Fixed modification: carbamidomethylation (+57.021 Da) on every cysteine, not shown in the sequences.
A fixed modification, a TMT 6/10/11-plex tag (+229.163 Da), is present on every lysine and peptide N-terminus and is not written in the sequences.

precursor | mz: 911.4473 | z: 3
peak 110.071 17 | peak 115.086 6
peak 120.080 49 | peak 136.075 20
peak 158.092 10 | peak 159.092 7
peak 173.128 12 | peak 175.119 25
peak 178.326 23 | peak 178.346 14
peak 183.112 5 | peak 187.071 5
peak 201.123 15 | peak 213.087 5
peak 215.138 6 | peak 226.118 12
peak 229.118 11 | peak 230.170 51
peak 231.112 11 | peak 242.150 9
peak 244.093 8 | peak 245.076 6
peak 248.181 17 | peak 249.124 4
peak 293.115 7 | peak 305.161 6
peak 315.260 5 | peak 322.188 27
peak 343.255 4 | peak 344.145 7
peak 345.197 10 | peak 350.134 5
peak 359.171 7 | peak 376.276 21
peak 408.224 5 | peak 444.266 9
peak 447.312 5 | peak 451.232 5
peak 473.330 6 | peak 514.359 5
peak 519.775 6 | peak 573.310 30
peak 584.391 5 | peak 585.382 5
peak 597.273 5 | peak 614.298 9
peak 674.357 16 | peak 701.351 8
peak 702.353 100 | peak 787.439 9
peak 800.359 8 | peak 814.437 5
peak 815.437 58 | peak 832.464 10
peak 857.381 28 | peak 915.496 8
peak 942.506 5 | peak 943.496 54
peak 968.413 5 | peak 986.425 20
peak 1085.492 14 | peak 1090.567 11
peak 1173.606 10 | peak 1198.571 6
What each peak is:
120.080: imm(F)
136.075: imm(Y)
158.092: y1-17
173.128: internal-TV-28
175.119: y1
183.112: internal-TV-18
187.071: internal-EG
201.123: internal-TV
226.118: y3^2+
229.118: internal-VE
230.170: whole tag
231.112: internal-FT-18
242.150: internal-LQ
244.093: internal-EGG
245.076: internal-ED
249.124: internal-FT
293.115: internal-EY
305.161: y2-17
322.188: y2
344.145: internal-VED
345.197: b1
350.134: internal-GEY
444.266: b2
451.232: y3
573.310: b3
597.273: y4-17
614.298: y4
674.357: a4
702.353: b4
787.439: a5
800.359: y6
815.437: b5
857.381: y7
915.496: a6
943.496: b6
968.413: y8-18
986.425: y8
1085.492: y9
1090.567: b7
1173.606: b8-18
1198.571: y10
Best candidate: DVEELQFTVEDLVEGGEYEFR
Certainty: 99%
Modifications: only the fixed ones
Theoretical neutral mass: 2731.3068 Da
Mass error: +4.9 ppm
Matched intensity: 79%
Bonds covered: 16 of 20
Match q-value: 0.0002
Protein match: Titin (TTN, Q8WZ42)
Residues: 16997-17017
Residues the ladder does not order: T8-D11, G16-E17

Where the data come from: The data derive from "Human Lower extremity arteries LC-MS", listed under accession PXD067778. Organism of origin: Homo sapiens. Sample details: material: lower extremity artery. Proteolytic enzyme: trypsin. Instrument used: TripleTOF 5600. Fragmentation used: HCD.